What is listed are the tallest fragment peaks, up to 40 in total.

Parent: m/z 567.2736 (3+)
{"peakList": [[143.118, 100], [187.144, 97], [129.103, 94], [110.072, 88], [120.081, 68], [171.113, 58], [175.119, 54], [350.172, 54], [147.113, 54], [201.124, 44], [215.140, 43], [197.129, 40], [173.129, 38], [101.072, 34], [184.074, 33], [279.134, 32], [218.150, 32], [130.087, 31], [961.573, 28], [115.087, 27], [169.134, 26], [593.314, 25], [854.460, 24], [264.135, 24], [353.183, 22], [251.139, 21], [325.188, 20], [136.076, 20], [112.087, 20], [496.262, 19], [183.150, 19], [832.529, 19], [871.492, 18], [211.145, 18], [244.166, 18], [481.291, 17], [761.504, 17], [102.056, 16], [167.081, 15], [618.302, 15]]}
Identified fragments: none made
Candidates: unidentified
Neutral mass: 1698.799 Da

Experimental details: The specimen is from Neurospora crassa. Experimental condition: strain: FGSC 2489; genotype: wild type; medium: Vogel's salts, pre-grown on 2% sucrose; treatment: D-xylose; dose: 2 mM; time: 2 minute; extract: IMAC phosphopeptide enrichment. Data were collected on Q Exactive.